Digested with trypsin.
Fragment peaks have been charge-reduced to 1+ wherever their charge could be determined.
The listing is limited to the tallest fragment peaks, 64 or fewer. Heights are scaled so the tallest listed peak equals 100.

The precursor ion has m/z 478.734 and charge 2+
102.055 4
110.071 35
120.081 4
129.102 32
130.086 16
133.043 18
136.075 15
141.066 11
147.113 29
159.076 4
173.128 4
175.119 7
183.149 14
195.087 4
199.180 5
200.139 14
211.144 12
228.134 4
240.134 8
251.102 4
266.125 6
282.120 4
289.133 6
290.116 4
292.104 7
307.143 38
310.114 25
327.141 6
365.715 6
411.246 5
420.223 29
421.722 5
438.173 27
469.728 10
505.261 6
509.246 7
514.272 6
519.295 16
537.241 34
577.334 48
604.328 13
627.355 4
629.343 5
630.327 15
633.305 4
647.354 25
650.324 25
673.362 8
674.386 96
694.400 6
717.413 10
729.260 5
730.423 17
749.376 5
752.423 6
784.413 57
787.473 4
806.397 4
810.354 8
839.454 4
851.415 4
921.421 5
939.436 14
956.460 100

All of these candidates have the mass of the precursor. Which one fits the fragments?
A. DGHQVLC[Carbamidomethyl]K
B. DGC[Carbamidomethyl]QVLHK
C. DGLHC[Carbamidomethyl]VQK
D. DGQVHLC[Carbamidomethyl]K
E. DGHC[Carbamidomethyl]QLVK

Option: A; peptide: DGHQVLC[Carbamidomethyl]K. Totals of matched b and y ions: 11 for A, 3 for B, 3 for C, 7 for D and 5 for E.

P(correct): 0.99
Interpreted peaks: 110.071 (imm(H)), 129.102 (y1-H2O), 130.086 (y1-NH3), 133.043 (imm(C(cam))), 147.113 (y1), 195.087 (int. GH), 200.139 (int. QV-CO), 228.134 (int. QV), 266.125 (int. HQ), 282.120 (a3), 289.133 (y2-H2O), 290.116 (y2-NH3), 292.104 (b3-H2O), 307.143 (y2), 310.114 (b3), 420.223 (y3), 438.173 (b4), 469.728 (p-H2O²⁺), 509.246 (a5), 519.295 (y4), 537.241 (b5), 630.327 (y5-NH3), 647.354 (y5), 650.324 (b6), 784.413 (y6), 810.354 (b7), 956.460 (p)